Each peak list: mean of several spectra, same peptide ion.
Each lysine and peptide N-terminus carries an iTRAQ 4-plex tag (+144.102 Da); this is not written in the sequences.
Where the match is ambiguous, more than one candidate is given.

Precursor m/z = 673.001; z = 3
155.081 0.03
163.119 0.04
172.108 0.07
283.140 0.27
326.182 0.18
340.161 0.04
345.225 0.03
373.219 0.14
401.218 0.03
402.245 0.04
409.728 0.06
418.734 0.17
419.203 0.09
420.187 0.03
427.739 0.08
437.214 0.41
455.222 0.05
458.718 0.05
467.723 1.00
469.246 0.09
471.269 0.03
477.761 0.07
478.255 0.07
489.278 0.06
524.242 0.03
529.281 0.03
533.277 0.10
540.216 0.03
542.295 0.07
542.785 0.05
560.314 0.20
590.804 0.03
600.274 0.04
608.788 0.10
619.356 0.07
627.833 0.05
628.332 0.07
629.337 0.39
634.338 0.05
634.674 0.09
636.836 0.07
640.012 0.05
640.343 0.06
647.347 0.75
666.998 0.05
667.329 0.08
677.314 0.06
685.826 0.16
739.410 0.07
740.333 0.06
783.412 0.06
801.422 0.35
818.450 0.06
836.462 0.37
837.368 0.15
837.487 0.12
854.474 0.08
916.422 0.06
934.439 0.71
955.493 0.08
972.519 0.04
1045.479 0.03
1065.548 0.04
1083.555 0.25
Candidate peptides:
- SIGSASPGPGQPPLSS[Phospho]PTR 60%
- SIGSASPGPGQPPLS[Phospho]SPTR 40%
The doubt is over which residue is modified.
Ion assignments (top candidate):
y8++: 467.723
b6: 647.347
y8: 934.439
internal-PGPGQ: 437.214
b6-H2O: 629.337
y8-H3PO4: 836.462
b8: 801.422
internal-PGQ: 283.140
b11: 1083.555
b5: 560.314
y8-H3PO4++: 418.734
y13++: 685.826
y3: 373.219
y11++: 608.788
parent-NH3+++: 667.329
b10: 955.493
y7-H3PO4: 739.410
y13-H3PO4++: 636.836
a6: 619.356
parent-H3PO4+++: 640.343
y8-H2O: 916.422
b4: 489.278
y13-NH3++: 677.314
b8-H2O: 783.412
y6: 740.333
parent-H2O+++: 666.998
y8-H2O++: 458.718
internal-GPGQ: 340.161
y11-NH3++: 600.274
b11-H2O: 1065.548
b3: 402.245
y9-NH3: 1045.479
b2: 345.225
b4-H2O: 471.269
y4: 540.216
internal-PG: 155.081

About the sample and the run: The material is from Mus musculus. Tandem mass spectra were obtained by HCD.